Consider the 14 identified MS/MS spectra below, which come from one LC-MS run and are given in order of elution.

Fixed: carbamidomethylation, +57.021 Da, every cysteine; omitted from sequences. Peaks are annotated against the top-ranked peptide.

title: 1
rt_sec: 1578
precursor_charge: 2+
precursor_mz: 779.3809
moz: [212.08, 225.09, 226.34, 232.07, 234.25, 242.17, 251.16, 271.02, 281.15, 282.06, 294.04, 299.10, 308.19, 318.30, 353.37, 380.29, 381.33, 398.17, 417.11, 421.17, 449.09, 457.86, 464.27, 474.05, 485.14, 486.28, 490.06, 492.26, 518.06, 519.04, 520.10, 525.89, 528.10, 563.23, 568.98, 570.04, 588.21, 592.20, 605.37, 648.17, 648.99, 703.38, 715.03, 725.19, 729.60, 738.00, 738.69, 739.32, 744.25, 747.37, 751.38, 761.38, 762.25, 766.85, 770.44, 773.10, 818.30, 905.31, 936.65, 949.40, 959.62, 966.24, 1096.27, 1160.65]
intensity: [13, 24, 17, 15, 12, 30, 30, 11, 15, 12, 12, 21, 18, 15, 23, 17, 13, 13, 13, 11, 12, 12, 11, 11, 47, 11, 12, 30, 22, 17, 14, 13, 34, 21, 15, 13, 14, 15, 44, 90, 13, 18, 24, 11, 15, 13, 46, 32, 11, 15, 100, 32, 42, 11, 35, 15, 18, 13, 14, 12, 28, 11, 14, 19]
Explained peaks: 294.04 [y2 +M[+15.9949]K] | 592.20 [y5 +PNS] | 242.17 [b2 +QI] | 299.10 [b3 +G] | 398.17 [b4 +V] | 225.09 [b2-NH3] | 281.15 [b3-H2O] | 380.29 [b4-H2O] | 605.37 [b6-NH3] | 703.38 [b7-H2O] | 949.40 [b9-NH3] | 1160.65 [y10 or b11-NH3] | 770.44 [parent-H2O(2+)]
First choice: QIGVHSVNMPNSM[+15.9949]K
Posterior probability: 98%
PTMs: oxidation on M13
Explained intensity: 20%
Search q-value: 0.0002
Organism: Bacillus subtilis
Order not shown by the fragments: Q1-I2, H5-M9, P10-S12, M13-K14

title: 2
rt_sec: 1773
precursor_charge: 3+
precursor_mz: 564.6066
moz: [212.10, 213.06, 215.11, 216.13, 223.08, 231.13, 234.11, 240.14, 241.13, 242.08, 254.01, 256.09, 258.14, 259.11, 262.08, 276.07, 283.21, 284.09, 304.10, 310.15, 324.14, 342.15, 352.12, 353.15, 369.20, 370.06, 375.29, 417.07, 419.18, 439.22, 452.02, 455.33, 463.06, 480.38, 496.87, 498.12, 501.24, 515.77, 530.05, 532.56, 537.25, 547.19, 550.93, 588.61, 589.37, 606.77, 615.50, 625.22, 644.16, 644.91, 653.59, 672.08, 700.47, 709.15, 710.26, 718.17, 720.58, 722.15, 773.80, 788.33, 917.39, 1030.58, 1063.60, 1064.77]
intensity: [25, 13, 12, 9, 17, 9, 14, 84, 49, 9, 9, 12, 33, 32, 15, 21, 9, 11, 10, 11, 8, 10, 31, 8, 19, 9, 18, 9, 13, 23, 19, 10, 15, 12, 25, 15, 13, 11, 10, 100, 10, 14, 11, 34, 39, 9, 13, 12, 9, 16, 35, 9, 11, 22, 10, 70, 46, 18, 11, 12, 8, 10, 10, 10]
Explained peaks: 276.07 [y2 +EK] | 439.22 [y3 +Y] | 625.22 [y4 +W] | 722.15 [y5 +P] | 496.87 [y7(2+) +NR] | 1063.60 [y8 +A] | 532.56 [y8(2+)] | 588.61 [y9(2+) +L] | 653.59 [y10(2+) +E] | 718.17 [y11(2+) +E] | 258.14 [b2 +EQ] | 240.14 [b2-H2O] | 369.20 [b3-H2O] | 498.12 [b4-H2O]
First choice: EQEELANRPWYEK
Posterior probability: 99%
PTMs: none
Explained intensity: 41%
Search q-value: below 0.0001
Organism: Bacillus subtilis
Order not shown by the fragments: E1-Q2, N7-R8, E12-K13

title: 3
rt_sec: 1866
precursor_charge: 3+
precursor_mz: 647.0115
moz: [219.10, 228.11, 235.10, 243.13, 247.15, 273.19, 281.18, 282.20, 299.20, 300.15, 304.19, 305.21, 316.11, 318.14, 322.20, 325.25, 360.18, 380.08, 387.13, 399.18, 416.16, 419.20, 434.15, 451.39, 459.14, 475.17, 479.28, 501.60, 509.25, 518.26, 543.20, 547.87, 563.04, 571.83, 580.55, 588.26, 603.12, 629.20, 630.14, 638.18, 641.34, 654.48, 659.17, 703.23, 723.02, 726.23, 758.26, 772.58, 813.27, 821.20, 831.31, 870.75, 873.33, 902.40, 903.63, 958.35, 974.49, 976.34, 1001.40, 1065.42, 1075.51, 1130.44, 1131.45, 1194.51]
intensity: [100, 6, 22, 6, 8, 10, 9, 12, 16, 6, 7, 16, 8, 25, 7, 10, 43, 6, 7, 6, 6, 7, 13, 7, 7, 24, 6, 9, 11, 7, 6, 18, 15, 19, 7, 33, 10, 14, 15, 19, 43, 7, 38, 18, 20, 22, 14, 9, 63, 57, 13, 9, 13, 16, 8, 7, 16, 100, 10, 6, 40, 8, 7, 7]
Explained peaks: 322.20 [y2 +FR] | 459.14 [y3 +H] | 588.26 [y4 +E] | 703.23 [y5 +D] | 831.31 [y6 +K] | 416.16 [y6(2+)] | 902.40 [y7 +A] | 1001.40 [y8 +V] | 501.60 [y8(2+)] | 1130.44 [y9 +E] | 659.17 [y10(2+) +W] | 723.02 [y11(2+) +K] | 772.58 [y12(2+) +V] | 821.20 [y13(2+) +P] | 547.87 [y13(3+)] | 870.75 [y14(2+) +V] | 299.20 [b3 +QAV] | 304.19 [y2-H2O] | 305.21 [y2-NH3] | 281.18 [b3-H2O] | 282.20 [b3-NH3] | 641.34 [parent-H2O(3+)] | 1131.45 [y9 isotope]
First choice: QAVPVKWEVAKDEHFR
Posterior probability: 99%
PTMs: none
Explained intensity: 34%
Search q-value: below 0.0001
Organism: Bacillus subtilis
Order not shown by the fragments: Q1-A2, F15-R16

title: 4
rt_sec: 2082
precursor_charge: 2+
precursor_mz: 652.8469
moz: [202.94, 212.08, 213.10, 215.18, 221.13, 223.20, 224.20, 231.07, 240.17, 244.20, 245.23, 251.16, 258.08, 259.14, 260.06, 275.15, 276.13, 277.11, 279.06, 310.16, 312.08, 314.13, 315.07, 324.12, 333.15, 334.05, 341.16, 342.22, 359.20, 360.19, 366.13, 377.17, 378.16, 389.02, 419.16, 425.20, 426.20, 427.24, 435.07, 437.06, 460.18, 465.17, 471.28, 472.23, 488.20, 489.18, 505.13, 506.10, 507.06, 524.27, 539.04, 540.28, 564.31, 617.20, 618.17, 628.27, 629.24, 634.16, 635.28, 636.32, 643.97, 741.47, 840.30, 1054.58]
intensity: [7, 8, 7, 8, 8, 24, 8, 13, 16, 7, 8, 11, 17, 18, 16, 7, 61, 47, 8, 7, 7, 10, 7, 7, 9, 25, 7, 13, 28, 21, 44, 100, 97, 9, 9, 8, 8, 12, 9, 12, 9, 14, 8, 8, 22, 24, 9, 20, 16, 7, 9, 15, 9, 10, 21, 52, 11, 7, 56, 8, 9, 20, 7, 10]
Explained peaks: 389.02 [y4] | 460.18 [y5 +A] | 628.27 [y7 +PA] | 741.47 [y8 +I] | 840.30 [y9 +V] | 1054.58 [y11 +DV] | 251.16 [b2 +SY] | 366.13 [b3 +D] | 465.17 [b4 +V] | 564.31 [b5 +V] | 314.13 [y3-H2O] | 223.20 [a2] | 437.06 [a4] | 643.97 [parent-H2O(2+)] | 629.24 [y7 isotope]
First choice: SYDVVIPAAGQGK
Posterior probability: 99%
PTMs: none
Explained intensity: 22%
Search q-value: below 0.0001
Organism: Bacillus subtilis
Order not shown by the fragments: S1-Y2, P7-A8, G10-K13

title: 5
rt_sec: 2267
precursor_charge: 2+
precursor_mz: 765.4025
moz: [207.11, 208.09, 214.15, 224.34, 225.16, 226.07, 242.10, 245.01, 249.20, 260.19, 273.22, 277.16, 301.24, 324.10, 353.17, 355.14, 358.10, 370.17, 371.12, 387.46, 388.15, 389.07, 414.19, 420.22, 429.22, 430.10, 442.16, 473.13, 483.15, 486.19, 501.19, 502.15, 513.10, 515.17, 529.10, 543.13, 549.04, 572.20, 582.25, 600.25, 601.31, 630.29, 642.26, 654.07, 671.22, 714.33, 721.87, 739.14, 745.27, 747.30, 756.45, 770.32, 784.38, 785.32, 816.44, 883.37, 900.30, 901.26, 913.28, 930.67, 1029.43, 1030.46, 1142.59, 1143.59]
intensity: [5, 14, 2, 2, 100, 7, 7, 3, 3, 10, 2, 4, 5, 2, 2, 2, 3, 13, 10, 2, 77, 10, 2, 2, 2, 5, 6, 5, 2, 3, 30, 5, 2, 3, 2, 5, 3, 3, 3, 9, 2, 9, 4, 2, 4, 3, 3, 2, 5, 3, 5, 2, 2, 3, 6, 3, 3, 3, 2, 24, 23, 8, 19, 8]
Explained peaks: 260.19 [y2 +IK] | 630.29 [y5 +ELQ] | 745.27 [y6 +D] | 816.44 [y7 +A] | 1142.59 [y10 +LVN] | 721.87 [y12(2+) +HY] | 225.16 [b2 +SH] | 600.25 [b5 +YLV] | 714.33 [b6 +N] | 785.32 [b7 +A] | 900.30 [b8 +D] | 242.10 [y2-H2O] | 207.11 [b2-H2O] | 483.15 [b4-H2O] | 582.25 [b5-H2O] | 883.37 [b8-NH3] | 473.13 [a4] | 370.17 [y3-H2O or b3-H2O] | 388.15 [b3 or y3] | 501.19 [b4 or y4] | 1029.43 [b9 or y9] | 756.45 [parent-H2O(2+)] | 601.31 [b5 isotope] | 1143.59 [y10 isotope]
First choice: SHYLVNADELQIK
Posterior probability: 99%
PTMs: none
Explained intensity: 67%
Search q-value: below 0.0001
Organism: Bacillus subtilis
Order not shown by the fragments: L4-V5, E9-Q11, I12-K13

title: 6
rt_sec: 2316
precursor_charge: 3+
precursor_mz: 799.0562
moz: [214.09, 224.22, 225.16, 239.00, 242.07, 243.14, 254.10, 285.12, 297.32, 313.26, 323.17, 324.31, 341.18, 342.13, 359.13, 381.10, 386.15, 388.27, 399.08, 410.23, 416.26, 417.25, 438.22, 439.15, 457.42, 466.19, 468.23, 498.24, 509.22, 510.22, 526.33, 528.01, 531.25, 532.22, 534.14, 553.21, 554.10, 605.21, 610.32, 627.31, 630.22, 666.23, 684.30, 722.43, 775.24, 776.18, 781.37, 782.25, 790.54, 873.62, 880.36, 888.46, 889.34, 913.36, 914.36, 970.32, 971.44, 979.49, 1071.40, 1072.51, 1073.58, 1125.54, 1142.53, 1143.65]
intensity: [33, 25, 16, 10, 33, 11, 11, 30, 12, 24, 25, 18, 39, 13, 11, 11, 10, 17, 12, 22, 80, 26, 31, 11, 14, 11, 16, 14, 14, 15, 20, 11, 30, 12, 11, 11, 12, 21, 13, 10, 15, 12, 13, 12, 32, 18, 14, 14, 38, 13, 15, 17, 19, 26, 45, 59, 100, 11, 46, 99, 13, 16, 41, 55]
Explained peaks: 381.10 [y3 +AYK] | 468.23 [y4 +S] | 605.21 [y5 +H] | 775.24 [y7 +GL] | 388.27 [y7(2+)] | 888.46 [y8 +I] | 242.07 [b3 +GPS] | 534.14 [b5-H2O] | 214.09 [a3] | 776.18 [y7 isotope]
First choice: GPSYFVHANCSSSLIGLHSAYK
Posterior probability: 90%
PTMs: only the fixed ones
Explained intensity: 14%
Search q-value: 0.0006
Organism: Bacillus subtilis
Order not shown by the fragments: G1-S3, Y4-L14, G16-L17, A20-K22

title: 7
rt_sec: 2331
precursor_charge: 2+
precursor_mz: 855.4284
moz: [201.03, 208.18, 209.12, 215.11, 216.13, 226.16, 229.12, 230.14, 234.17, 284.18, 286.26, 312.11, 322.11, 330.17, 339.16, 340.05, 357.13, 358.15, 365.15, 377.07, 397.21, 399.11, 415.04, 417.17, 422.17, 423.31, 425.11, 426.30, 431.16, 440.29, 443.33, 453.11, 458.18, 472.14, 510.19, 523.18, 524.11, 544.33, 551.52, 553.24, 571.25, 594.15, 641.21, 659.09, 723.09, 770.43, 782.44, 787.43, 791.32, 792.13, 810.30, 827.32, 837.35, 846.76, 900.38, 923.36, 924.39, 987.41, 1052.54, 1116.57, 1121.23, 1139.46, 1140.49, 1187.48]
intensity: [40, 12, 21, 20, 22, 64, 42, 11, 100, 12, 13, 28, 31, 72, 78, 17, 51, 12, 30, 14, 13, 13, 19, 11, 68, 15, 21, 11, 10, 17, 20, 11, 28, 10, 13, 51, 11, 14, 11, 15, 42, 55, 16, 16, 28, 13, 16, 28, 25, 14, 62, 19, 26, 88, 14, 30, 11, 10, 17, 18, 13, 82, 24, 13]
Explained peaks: 234.17 [y2 +SK] | 365.15 [y3 +M] | 422.17 [y4 +G] | 523.18 [y5 +T] | 594.15 [y6 +A] | 810.30 [y8 +SE] | 923.36 [y9 +L] | 1052.54 [y10 +E] | 1139.46 [y11 +S] | 791.32 [y15(2+)] | 226.16 [b2 +KP] | 357.13 [b3 +M] | 458.18 [b4 +T] | 571.25 [b5 +L] | 787.43 [b7 +SE] | 900.38 [b8 +L] | 987.41 [b9 +S] | 1116.57 [b10 +E] | 1187.48 [b11 +A] | 209.12 [b2-NH3] | 339.16 [b3-H2O] | 553.24 [b5-H2O] | 641.21 [b6-NH3] | 782.44 [b15(2+) or y15-H2O(2+)] | 846.76 [parent-H2O(2+)] | 358.15 [b3 isotope] | 423.31 [y4 isotope] | 524.11 [y5 isotope] | 924.39 [y9 isotope] | 1140.49 [y11 isotope]
First choice: KPMTLSELSEATGMSK
Posterior probability: 99%
PTMs: none
Explained intensity: 63%
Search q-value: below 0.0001
Organism: Bacillus subtilis
Order not shown by the fragments: S15-K16

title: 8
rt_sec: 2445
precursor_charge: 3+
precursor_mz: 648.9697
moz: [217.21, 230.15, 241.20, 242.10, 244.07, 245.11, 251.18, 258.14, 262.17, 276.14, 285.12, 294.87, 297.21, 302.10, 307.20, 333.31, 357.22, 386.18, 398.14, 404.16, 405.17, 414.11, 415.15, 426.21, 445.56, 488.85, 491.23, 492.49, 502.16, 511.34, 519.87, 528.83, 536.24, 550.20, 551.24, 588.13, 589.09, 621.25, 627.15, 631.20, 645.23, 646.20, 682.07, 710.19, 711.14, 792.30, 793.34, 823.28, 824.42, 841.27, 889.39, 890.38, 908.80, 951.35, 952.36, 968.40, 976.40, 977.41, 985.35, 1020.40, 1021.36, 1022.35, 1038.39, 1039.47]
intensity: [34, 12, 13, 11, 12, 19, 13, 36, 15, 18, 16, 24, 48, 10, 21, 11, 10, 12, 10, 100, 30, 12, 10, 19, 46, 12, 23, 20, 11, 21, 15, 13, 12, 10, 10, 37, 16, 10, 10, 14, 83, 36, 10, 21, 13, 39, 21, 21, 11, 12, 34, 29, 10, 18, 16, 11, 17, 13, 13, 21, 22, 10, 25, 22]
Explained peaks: 307.20 [y2 +CK] | 404.16 [y3 +P] | 491.23 [y4 +S] | 588.13 [y5 +P] | 645.23 [y6 +G] | 792.30 [y7 +F] | 889.39 [y8 +P] | 445.56 [y8(2+)] | 976.40 [y9 +S] | 488.85 [y9(2+)] | 841.27 [b7] | 528.83 [b9(2+) +QS] | 386.18 [y3-H2O] | 1038.39 [b9-H2O] | 519.87 [b9-H2O(2+)] | 405.17 [y3 isotope] | 589.09 [y5 isotope] | 646.20 [y6 isotope] | 793.34 [y7 isotope] | 977.41 [y9 isotope]
First choice: EGQEFHLQSPFGPSPCK
Posterior probability: 99%
PTMs: only the fixed ones
Explained intensity: 46%
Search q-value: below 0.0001
Organism: Bacillus subtilis
Order not shown by the fragments: E1-L7, C16-K17

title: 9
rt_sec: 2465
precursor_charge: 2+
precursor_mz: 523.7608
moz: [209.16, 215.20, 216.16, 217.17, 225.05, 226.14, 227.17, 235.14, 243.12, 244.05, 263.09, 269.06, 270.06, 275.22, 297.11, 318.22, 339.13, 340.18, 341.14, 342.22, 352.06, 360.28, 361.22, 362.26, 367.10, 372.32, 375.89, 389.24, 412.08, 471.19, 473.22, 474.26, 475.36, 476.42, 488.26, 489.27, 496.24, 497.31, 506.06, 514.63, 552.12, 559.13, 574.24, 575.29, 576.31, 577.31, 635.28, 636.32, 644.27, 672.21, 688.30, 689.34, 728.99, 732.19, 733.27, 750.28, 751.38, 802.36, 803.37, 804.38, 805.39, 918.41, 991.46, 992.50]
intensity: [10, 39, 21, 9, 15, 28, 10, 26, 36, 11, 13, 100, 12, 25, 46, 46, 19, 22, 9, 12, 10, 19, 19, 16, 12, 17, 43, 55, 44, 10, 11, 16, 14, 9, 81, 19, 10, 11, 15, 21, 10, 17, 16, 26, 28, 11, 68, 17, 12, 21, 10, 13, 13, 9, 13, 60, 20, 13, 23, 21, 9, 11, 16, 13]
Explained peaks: 803.37 [y7] | 372.32 [b3 +ENK] | 689.34 [b6 +TTD] | 243.12 [y2-H2O] | 340.18 [y3-H2O] | 226.14 [b2-H2O] | 672.21 [b6-NH3] | 473.22 [y4 or b4] | 574.24 [y5 or b5] | 514.63 [parent-H2O(2+)]
First choice: ENKTTDPNK
Posterior probability: 90%
PTMs: none
Explained intensity: 15%
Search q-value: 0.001
Organism: Bacillus subtilis
Order not shown by the fragments: E1-N2, T4-D6, P7-K9

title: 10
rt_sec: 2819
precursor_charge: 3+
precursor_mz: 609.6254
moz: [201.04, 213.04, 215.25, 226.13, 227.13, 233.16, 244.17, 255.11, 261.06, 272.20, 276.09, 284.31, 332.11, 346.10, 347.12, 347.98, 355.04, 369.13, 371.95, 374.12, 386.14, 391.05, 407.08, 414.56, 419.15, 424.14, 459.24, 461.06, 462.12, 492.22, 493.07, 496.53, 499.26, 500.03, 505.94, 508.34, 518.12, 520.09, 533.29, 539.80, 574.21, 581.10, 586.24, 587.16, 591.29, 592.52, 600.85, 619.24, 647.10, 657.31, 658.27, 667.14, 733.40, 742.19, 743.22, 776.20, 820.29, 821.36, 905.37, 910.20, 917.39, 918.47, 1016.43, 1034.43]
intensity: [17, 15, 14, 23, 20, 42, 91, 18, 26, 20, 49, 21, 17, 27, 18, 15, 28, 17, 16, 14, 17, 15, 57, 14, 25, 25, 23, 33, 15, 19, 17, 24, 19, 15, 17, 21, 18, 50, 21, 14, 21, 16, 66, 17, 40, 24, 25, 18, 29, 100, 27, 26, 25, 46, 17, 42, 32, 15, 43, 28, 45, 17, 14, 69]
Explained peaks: 272.20 [y2 +PR] | 386.14 [y3 +N] | 499.26 [y4 +L] | 586.24 [y5 +S] | 657.31 [y6 +A] | 820.29 [y7 +Y] | 917.39 [y8 +P] | 459.24 [y8(2+)] | 776.20 [y13(2+)] | 276.09 [b2 +M[+15.9949]Q] | 407.08 [b3 +M] | 520.09 [b4 +I] | 667.14 [b5 +F] | 910.20 [b7 +QD] | 369.13 [y3-NH3] | 587.16 [y5 isotope] | 658.27 [y6 isotope] | 821.36 [y7 isotope] | 918.47 [y8 isotope]
First choice: M[+15.9949]QMIFQDPYASLNPR
Posterior probability: 95%
PTMs: oxidation on M1
Explained intensity: 38%
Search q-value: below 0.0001
Organism: Bacillus subtilis
Order not shown by the fragments: M1-Q2, Q6-D7, P14-R15

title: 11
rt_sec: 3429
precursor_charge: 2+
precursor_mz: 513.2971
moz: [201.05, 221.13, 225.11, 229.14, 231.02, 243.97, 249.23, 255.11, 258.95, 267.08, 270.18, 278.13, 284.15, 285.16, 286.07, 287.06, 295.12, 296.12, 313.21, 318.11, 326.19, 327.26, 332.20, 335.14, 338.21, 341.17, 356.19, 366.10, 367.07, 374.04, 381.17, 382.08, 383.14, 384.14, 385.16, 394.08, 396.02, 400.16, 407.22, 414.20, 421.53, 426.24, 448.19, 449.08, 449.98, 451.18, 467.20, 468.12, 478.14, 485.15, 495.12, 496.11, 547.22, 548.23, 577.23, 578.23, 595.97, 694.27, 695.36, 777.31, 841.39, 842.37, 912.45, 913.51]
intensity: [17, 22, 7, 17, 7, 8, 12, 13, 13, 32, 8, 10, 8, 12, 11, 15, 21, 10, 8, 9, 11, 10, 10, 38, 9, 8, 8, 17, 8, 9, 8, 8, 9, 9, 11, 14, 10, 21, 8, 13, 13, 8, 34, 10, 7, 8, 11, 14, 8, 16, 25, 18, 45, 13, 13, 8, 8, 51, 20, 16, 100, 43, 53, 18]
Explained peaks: 278.13 [y2 +MK] | 335.14 [y3 +G] | 448.19 [y4 +L] | 225.11 [y4(2+)] | 547.22 [y5 +V] | 694.27 [y6 +F] | 841.39 [y7 +F] | 912.45 [y8 +A] | 332.20 [b3 +LAF] | 318.11 [y3-NH3] | 449.08 [y4 isotope] | 548.23 [y5 isotope] | 695.36 [y6 isotope] | 842.37 [y7 isotope] | 913.51 [y8 isotope]
First choice: LAFFVLGMK
Posterior probability: 99%
PTMs: none
Explained intensity: 44%
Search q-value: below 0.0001
Organism: Bacillus subtilis
Order not shown by the fragments: M8-K9

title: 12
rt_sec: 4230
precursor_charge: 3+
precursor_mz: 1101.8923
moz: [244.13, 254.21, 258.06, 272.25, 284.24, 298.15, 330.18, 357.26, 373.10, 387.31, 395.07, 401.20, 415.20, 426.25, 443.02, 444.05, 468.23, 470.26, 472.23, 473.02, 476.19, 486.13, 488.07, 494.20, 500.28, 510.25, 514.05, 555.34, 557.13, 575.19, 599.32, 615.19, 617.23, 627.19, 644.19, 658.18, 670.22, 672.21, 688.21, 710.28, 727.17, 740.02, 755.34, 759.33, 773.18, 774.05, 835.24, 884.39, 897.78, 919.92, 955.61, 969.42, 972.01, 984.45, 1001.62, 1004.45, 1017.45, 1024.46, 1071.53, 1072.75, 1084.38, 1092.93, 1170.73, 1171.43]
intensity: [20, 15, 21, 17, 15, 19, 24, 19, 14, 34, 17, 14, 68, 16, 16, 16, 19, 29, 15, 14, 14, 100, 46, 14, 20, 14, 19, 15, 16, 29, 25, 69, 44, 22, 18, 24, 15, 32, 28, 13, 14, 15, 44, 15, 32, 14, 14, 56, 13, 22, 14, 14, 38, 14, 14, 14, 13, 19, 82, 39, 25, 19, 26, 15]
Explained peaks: 401.20 [y3 +LLR] | 472.23 [y4 +A] | 658.18 [y6 +GE] | 1071.53 [y10] | 1170.73 [y11 +V] | 1171.43 [y22(2+)] | 244.13 [b3 +GAD] | 357.26 [b4 +I] | 444.05 [b5 +S] | 575.19 [b6 +M] | 688.21 [b7 +I] | 835.24 [b8 +F] | 426.25 [b5-H2O] | 557.13 [b6-H2O] | 670.22 [b7-H2O]
First choice: GADISMIFQDPM[+15.9949]TALNPTLTVGDQLGEALLR
Posterior probability: 90%
PTMs: oxidation on M12
Explained intensity: 22%
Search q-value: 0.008
Organism: Bacillus subtilis
Order not shown by the fragments: G1-D3, D10-T20, G22-L25, G26-E27, L29-R31

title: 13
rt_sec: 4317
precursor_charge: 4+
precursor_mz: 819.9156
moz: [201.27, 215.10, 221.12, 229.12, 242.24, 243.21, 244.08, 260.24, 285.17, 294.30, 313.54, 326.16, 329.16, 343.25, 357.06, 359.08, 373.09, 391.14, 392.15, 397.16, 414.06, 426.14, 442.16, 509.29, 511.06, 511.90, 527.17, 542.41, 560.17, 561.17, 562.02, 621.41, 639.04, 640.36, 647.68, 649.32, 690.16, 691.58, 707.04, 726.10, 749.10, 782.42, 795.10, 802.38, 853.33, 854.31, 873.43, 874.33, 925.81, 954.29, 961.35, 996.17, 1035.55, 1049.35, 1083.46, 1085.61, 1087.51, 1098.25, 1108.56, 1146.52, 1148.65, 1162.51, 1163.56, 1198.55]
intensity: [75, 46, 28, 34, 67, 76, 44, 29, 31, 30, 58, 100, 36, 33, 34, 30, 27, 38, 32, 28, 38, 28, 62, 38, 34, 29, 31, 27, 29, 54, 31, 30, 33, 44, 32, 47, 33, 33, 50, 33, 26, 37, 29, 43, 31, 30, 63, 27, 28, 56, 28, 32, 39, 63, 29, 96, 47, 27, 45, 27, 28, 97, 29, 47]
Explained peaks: 391.14 [y3 +TDR] | 561.17 [y5 +GI] | 690.16 [y6 +E] | 1035.55 [y9 +EES] | 1148.65 [y10 +I] | 215.10 [b2 +TL] | 373.09 [y3-H2O] | 795.10 [b14(2+) or y15(2+)]
First choice: TLENVLAIYNNPVM[+15.9949]VVGDAVIEESEGITDR
Posterior probability: 90%
PTMs: oxidation on M14
Explained intensity: 11%
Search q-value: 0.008
Organism: Bacillus subtilis
Order not shown by the fragments: T1-L2, E3-V20, E22-S24, G26-I27, T28-R30

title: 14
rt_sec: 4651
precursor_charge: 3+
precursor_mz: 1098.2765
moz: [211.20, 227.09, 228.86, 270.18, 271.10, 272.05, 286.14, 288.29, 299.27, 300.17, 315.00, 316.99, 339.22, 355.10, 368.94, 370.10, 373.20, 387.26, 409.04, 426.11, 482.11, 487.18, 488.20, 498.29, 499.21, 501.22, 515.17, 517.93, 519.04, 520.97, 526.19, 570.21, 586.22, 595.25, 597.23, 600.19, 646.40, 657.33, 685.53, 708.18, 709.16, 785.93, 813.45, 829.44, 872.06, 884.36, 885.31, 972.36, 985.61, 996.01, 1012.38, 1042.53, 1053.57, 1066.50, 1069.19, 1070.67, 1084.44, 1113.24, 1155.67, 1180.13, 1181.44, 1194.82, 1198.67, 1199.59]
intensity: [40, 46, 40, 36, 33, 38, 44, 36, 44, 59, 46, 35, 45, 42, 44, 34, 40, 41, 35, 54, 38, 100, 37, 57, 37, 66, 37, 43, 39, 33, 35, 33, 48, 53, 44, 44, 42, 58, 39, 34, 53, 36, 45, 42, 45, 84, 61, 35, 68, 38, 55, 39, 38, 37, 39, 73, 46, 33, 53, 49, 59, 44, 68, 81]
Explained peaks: 373.20 [y3 +LLK] | 487.18 [y4 +N] | 586.22 [y5 +V] | 685.53 [y6 +V] | 813.45 [y7 +Q] | 1012.38 [y9 +QA] | 1198.67 [y11 +SV] | 272.05 [b3 +ALS] | 1084.44 [b10] | 884.36 [y8 or b17(2+)] | 488.20 [y4 isotope]
First choice: ALSLNPEFIVADEPISALDVSVQAQVVNLLK
Posterior probability: 90%
PTMs: none
Explained intensity: 20%
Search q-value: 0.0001
Organism: Bacillus subtilis
Order not shown by the fragments: A1-S3, L4-V10, A11-V20, S21-V22, Q23-A24, L29-K31

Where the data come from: The material is from Bacillus subtilis subsp. subtilis NCIB 3610 = ATCC 6051 = DSM 10. Conditions of this sample: strain: NCIB 3610; material: pellicle biofilm cells; time: 32 h. Enzyme used for proteolysis: trypsin. Tandem mass spectra were obtained by HCD. The fragment scans are low resolution (about ±0.5 m/z).